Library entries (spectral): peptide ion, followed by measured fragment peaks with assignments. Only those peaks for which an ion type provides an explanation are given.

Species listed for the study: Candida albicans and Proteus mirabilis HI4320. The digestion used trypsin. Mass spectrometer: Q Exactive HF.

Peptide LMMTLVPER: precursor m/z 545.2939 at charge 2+
158.0925,7 <y1-NH3+> / 169.1337,100 <internal VP-CO> / 175.1191,48 <y1+> / 197.1293,6 <internal VP> /
215.1387,6 <internal TL> / 217.1371,50 <a2+> / 233.0940,6 <internal MT> / 245.1315,17 <b2+> /
328.1684,15 <internal MTL-H2O> / 346.1794,7 <internal MTL> / 384.1891,27 <y3-NH3+> / 401.2143,31 <y3+> /
500.2856,22 <y4+> / 613.3669,16 <y5+> / 714.4175,33 <y6+> / 827.4392,10 <y7-H2O+> /
845.4568,40 <y7+> / 976.4934,9 <y8+>
Probability: 0.99

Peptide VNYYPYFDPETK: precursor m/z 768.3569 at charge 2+
120.0809,23 <immonium F> / 129.1022,26 <y1-H2O+> / 130.0863,11 <y1-NH3+> / 136.0760,56 <immonium Y> /
147.1131,15 <y1+> / 186.1237,16 <a2+> / 197.0923,11 <b2-NH3+> / 214.1186,100 <b2+> /
227.1029,10 <internal PE> / 233.1282,15 <internal YP-CO> / 248.1612,29 <y2+> / 261.1225,12 <internal YP> /
359.1905,7 <y3-H2O+> / 377.1833,30 <b3+> / 456.2419,7 <y4-H2O+> / 474.2549,77 <y4+> /
523.2173,19 <b4-NH3+> / 899.4009,8 <y7+> / 996.4620,18 <y8+>
Probability: 0.99

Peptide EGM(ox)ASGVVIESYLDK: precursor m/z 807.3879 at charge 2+
129.1024,52 <y1-H2O+> / 130.0863,23 <y1-NH3+> / 136.0753,37 <immonium Y> / 147.1128,34 <y1+> /
244.1288,25 <y2-H2O+> / 262.1396,20 <y2+> / 316.0959,100 <b3-H2O+> / 334.1081,24 <b3+> /
375.2250,20 <y3+> / 596.3077,19 <y11-H2O++> / 625.3136,17 <y5+> / 705.3647,15 <y13-H2O++> /
754.3491,19 <y6+> / 867.4400,23 <y7+> / 966.5143,21 <y8+>
Probability: 0.99

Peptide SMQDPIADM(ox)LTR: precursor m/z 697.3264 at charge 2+
175.1187,23 <y1+> / 191.0848,50 <a2+> / 219.0800,16 <b2+> / 472.2871,26 <y4-CH4SO+> /
536.2875,12 <y4+> / 587.3144,12 <y5-CH4SO+> / 651.3132,8 <y5+> / 658.3513,25 <y6-CH4SO+> /
722.3476,23 <y6+> / 771.4346,9 <y7-CH4SO+> / 835.4390,8 <y7+> / 868.4877,100 <y8-CH4SO+> /
932.4847,37 <y8+> / 983.5123,21 <y9-CH4SO+> / 1047.5125,8 <y9+>
Probability: 0.99